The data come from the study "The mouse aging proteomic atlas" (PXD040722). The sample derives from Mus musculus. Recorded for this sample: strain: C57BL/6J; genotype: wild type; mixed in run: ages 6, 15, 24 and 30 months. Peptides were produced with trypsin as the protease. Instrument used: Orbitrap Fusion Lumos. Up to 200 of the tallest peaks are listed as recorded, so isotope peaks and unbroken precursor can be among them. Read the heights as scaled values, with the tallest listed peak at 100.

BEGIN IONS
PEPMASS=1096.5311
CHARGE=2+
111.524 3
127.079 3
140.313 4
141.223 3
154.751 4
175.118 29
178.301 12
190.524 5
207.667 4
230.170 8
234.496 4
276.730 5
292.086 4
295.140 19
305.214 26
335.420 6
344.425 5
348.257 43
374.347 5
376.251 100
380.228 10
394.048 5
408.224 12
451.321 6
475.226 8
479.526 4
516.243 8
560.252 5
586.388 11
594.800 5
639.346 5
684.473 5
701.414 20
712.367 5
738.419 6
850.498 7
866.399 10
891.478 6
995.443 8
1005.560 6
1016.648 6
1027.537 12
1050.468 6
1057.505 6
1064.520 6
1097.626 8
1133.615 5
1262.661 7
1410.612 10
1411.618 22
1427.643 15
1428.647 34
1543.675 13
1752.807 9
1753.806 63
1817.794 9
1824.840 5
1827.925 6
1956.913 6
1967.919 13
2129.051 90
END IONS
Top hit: (+304.21)-APIDW(+3.99)IEEYTTGM(+15.99)ADR (about even, 40%)
Neutral mass: 2191.048 Da
Labelled peaks: 175.118 = y1, 376.251 = b1, 586.388 = b3, 701.414 = b4, 1133.615 = b7, 1262.661 = b8, 866.399 = y8-CH4SO, 995.443 = y9-CH4SO, 1427.643 = y12-CH4SO, 1752.807 = y15-CH4SO, 348.257 = a1, 516.243 = internal-PIDW(+3.99), 305.214 = tag ion